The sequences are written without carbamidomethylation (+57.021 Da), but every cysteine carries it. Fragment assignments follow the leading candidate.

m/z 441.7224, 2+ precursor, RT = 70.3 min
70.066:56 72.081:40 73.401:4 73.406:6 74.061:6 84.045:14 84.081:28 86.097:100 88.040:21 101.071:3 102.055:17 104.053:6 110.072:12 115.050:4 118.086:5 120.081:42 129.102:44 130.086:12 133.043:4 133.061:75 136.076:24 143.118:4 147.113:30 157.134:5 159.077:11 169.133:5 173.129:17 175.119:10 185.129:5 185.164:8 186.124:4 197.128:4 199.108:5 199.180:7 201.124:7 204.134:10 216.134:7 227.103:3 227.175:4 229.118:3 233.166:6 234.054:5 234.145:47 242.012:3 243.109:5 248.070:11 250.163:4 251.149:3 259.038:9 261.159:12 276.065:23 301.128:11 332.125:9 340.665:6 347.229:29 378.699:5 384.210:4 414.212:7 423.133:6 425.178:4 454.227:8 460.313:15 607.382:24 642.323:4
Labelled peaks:
147.113	y1+
234.145	y2+
347.229	y3+
460.313	y4+
607.382	y5+
384.210	y6++
276.065	b2+
423.133	b3+
129.102	y1-H2O+
130.086	y1-NH3+
216.134	y2-H2O+
88.040	a1+
248.070	a2+
84.081	immonium K-NH3
86.097	immonium L/I
120.081	immonium F
133.043	immonium C(cam)
Candidate peptides:
  DCFILSK	almost certain
Modifications: only the fixed ones | Elemental formula: C39H63N9O12S | Precursor mass error: -1.6 ppm | Bonds covered: 6 of 6 | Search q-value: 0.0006

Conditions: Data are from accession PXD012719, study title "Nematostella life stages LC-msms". The sample was sourced from Nematostella vectensis. Protease used: trypsin. Mass spectrometer: Q Exactive. Fragmentation method: HCD.